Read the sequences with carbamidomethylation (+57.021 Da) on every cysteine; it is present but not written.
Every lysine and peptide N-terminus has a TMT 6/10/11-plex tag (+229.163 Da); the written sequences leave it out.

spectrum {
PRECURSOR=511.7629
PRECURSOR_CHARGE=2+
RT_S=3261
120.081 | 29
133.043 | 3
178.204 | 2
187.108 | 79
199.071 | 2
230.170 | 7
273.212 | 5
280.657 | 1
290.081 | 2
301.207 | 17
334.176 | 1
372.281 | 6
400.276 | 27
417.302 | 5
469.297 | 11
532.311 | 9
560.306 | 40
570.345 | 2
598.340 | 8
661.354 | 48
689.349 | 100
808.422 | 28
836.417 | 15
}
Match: AVCEFPA (very high)
PTMs: only the fixed ones; Molecular formula: C43[13C]4H72N9[15N]O13S; Calculated monoisotopic mass: 1021.5106 Da; Explained intensity: 93%; Bonds covered: 5 of 6; From protein: Mannose-binding protein A (Mbl1, P39039); Residues: 233-239; Protein's organism: Mus musculus; Neutral mass: 1021.511 Da; Order not fixed by the main ion series: P6-A7
Identified fragments: 689.35 = b4, 187.11 = y2, 661.35 = a4, 560.31 = b3, 120.08 = immonium F, 808.42 = a5, 400.28 = b2, 301.21 = b1, 836.42 = b5, 532.31 = a3, 230.17 = whole tag, 372.28 = a2, 273.21 = a1, 133.04 = immonium C(cam), 290.08 = int. CE, 334.18 = y3

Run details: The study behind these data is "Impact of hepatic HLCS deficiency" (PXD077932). The sample comes from Mus musculus. Conditions of this sample: run type: fraction series; material: liver; genotype: Hlcs floxed; time: 24 h fasted; tmt mix: eGFP-injected control and iCre-injected Hlcs liver knockout; fraction: 20. Cleavage enzyme: trypsin. The spectra come from Orbitrap Fusion Lumos, and fragmentation was by HCD.